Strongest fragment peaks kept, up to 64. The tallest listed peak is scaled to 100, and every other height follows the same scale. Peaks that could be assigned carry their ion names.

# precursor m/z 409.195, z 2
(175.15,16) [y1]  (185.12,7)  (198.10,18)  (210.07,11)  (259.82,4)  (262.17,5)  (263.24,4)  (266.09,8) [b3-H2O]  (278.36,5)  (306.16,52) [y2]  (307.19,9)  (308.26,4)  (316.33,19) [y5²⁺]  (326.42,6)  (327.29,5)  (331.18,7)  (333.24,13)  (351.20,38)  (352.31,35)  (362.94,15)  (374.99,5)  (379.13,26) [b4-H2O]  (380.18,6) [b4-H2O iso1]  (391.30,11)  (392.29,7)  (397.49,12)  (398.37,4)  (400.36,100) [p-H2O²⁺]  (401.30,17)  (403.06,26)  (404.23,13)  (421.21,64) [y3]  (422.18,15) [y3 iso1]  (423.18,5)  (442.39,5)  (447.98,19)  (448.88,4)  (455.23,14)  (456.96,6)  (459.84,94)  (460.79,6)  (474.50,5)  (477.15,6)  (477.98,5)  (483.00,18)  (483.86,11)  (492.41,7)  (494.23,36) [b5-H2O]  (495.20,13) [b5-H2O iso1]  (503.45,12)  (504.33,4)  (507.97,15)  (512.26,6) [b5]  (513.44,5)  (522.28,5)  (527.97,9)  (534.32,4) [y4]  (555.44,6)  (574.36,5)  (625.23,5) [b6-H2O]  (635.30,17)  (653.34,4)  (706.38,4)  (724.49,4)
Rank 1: EGPLDMR
Reliability: near certain
Alternatives: none found
Explained intensity: 39%
Bond coverage: 5 of 6
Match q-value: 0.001
Source protein: Uncharacterized protein (CHLRE_13g568150v5, A0A2K3CZF7)
Location: 224-230
Taxon: Chlamydomonas reinhardtii
Residues the ladder does not order: E1-G2

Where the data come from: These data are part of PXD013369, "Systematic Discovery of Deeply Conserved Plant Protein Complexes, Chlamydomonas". Source species: Chlamydomonas reinhardtii. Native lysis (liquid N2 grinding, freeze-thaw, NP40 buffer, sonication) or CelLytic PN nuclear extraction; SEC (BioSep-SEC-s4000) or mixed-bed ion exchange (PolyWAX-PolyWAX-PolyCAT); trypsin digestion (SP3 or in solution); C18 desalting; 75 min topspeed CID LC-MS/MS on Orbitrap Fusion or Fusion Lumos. The sample: run type: fraction series; strain: UTEX 2337 (cell wall-less); material: whole cells; extract: nuclear extract (CelLytic PN kit); method: size exclusion fractionation (BioSep-SEC-s4000), Orbitrap Fusion; fraction: 34. The proteins underwent trypsin digestion. Fragments were measured at unit resolution, so match them within 0.5 m/z.